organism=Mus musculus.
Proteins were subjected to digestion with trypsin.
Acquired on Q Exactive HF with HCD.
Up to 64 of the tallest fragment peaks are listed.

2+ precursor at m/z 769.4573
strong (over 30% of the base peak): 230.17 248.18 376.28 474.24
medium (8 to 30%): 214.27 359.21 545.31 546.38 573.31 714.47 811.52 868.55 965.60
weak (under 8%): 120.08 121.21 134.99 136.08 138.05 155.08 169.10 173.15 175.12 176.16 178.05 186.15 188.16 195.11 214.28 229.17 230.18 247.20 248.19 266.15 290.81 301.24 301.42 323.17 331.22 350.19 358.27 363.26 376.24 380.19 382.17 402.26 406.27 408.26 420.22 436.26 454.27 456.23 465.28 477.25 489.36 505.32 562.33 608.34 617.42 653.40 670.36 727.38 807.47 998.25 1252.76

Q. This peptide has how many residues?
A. Length: 11 residues.

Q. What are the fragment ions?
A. internal PG (155.08), internal PA (169.10), internal PP (195.11), tag ion (230.17), internal PPA (266.15), internal GPPA (323.17), a1 (331.22), y1-H2O (358.27), b1 (359.21), y1 (376.28), y6++ (406.27), internal PGPPA (420.22), internal PPAGI (436.26), b2-H2O (456.23), b2 (474.24), internal PGPPAG (477.25), y2 (489.36), a3 (545.31), y3 (546.38), b3 (573.31), y4 (617.42), b4 (670.36), y5 (714.47), b5 (727.38), y6 (811.52), y7 (868.55), y8 (965.60)

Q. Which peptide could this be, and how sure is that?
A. [TMT6plex]-EDVPGPPAGIK[TMT6plex]
Estimated probability: 0.99